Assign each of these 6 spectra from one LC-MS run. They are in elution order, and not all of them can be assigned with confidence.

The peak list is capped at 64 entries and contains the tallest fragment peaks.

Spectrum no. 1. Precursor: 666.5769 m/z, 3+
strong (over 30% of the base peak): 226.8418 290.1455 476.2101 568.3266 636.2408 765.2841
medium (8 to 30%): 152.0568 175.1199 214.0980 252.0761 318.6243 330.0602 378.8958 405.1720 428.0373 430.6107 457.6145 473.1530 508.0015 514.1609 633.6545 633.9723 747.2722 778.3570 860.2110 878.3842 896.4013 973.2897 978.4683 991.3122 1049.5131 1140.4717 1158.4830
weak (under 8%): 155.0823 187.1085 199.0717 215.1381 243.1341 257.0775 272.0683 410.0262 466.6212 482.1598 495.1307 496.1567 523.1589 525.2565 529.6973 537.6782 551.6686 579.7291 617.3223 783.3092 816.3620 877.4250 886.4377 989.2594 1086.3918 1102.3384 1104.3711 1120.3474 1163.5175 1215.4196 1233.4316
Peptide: EC(cam)C(gsh)HGDLLEC(cam)ADDR (fairly confident, 85%); anything else (doubtful, 15%)
Assignments: {"175.1199": "y1", "215.1381": "int LE-CO", "243.1341": "int LE", "272.0683": "b2-H2O", "290.1455": "y2", "318.6243": "y5++", "405.1720": "y3", "476.2101": "y4", "495.1307": "b6-H2O++", "551.6686": "b7-H2O++", "636.2408": "y5", "747.2722": "y6-H2O", "765.2841": "y6", "989.2594": "b6-H2O", "1102.3384": "b7-H2O", "1120.3474": "b7", "1215.4196": "b8-H2O", "1233.4316": "b8"}

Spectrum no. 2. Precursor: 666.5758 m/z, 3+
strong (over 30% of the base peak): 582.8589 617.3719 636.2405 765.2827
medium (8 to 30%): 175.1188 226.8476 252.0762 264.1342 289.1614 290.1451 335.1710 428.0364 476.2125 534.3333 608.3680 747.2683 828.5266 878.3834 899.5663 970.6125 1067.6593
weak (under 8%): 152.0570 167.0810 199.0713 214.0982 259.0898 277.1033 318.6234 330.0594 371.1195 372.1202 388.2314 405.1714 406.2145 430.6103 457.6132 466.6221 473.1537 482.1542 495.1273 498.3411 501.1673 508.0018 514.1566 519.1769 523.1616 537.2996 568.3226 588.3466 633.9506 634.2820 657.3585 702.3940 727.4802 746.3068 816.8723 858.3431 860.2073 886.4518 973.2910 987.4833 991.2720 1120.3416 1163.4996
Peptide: EC(gsh)C(cam)HGDLLEC(cam)ADDR (fairly confident, 85%); anything else (doubtful, 15%)
Assignments: {"175.1188": "y1", "290.1451": "y2", "318.6234": "y5++", "405.1714": "y3", "476.2125": "y4", "495.1273": "b6-H2O++", "636.2405": "y5", "747.2683": "y6-H2O", "765.2827": "y6", "1120.3416": "b7", "1163.4996": "y10"}

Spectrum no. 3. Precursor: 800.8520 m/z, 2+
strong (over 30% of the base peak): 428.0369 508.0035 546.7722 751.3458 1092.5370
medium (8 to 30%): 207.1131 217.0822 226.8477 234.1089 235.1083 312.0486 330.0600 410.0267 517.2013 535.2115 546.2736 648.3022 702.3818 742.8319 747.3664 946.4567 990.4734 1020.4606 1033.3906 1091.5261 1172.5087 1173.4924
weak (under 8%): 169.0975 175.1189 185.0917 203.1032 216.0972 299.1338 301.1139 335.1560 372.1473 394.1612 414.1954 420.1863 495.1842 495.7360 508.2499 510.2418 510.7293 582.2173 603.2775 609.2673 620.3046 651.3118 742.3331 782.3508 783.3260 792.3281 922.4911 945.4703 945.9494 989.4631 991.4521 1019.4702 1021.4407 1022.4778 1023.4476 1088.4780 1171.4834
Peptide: YAGQDIVSNASC(cam)TTN (confident, 99%)
Assignments: {"207.1131": "a2", "216.0972": "y2-H2O", "217.0822": "y2-NH3", "234.1089": "y2", "235.1083": "b2", "335.1560": "y3", "420.1863": "b4", "495.1842": "y4", "517.2013": "b5-H2O", "535.2115": "b5", "582.2173": "y5", "620.3046": "a6", "648.3022": "b6", "747.3664": "b7", "792.3281": "precursor-NH3++", "1019.4702": "b10"}

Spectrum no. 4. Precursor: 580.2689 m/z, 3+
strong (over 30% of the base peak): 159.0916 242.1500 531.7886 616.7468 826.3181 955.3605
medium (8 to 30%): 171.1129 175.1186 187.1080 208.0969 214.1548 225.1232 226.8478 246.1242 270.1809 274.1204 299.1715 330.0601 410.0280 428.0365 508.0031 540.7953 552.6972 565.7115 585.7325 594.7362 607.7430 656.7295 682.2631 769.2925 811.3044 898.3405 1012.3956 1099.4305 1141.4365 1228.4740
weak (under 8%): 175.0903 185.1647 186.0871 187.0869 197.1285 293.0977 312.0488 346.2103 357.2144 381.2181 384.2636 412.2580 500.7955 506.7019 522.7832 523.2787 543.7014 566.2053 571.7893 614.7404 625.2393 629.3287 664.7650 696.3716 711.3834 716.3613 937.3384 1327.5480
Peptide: LQGIVSWGSGC(gsh)AQK (fairly confident, 85%); anything else (doubtful, 15%)
Assignments: {"159.0916": "imm(W)", "214.1548": "a2", "225.1232": "b2-NH3", "242.1500": "b2", "270.1809": "int GIV", "299.1715": "b3", "346.2103": "y3", "357.2144": "int GIVS", "384.2636": "a4", "412.2580": "b4", "614.7404": "y9++", "811.3044": "y5", "898.3405": "y6", "955.3605": "y7", "1141.4365": "y8", "1228.4740": "y9", "1327.5480": "y10"}

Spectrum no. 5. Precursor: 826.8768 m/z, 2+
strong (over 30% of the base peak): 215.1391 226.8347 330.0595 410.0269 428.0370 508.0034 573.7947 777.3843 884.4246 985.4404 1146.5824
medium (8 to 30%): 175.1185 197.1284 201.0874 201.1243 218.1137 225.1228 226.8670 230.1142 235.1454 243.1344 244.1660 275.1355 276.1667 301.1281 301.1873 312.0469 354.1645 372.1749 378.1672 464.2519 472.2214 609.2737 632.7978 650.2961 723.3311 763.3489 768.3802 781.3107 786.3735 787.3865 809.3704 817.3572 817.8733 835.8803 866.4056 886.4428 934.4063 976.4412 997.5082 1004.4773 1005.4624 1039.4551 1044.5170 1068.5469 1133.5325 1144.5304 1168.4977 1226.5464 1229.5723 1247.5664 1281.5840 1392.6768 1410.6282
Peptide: EIELEDKFENMGAQ (confident, 99%)
Assignments: {"201.0874": "y2-NH3", "215.1391": "a2", "218.1137": "y2", "225.1228": "b2-H2O", "243.1344": "b2", "275.1355": "y3", "354.1645": "b3-H2O", "372.1749": "b3", "817.8733": "precursor-H2O++", "1004.4773": "b8", "1039.4551": "y9", "1133.5325": "b9", "1168.4977": "y10", "1229.5723": "b10-H2O", "1247.5664": "b10", "1281.5840": "y11", "1410.6282": "y12"}

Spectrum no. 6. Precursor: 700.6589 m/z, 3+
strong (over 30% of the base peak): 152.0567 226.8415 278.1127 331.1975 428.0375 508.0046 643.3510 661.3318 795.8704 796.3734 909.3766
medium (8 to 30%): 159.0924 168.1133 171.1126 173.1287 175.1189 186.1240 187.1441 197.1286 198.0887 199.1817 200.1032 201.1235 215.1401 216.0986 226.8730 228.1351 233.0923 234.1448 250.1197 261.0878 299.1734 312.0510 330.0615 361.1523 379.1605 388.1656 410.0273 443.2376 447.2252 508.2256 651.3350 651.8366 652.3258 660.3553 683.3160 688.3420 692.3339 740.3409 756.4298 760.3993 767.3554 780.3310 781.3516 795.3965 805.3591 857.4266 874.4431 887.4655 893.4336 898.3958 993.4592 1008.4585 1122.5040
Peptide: YNTLGGVC(gsh)LNVGC(cam)IPSK (doubtful, 35%); anything else (leaning, 65%)
Assignments: {"228.1351": "int LGG", "234.1448": "y2", "250.1197": "a2", "261.0878": "b2-NH3", "278.1127": "b2", "331.1975": "y3", "361.1523": "b3-H2O", "379.1605": "b3", "661.3318": "y6", "760.3993": "y7", "874.4431": "y8"}

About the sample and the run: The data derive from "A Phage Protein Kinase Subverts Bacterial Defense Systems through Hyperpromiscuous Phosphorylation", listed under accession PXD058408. The analysed material came from Escherichia coli. Experimental condition: material: cells. The peptides come from proteins digested with trypsin. Fragmentation type: HCD.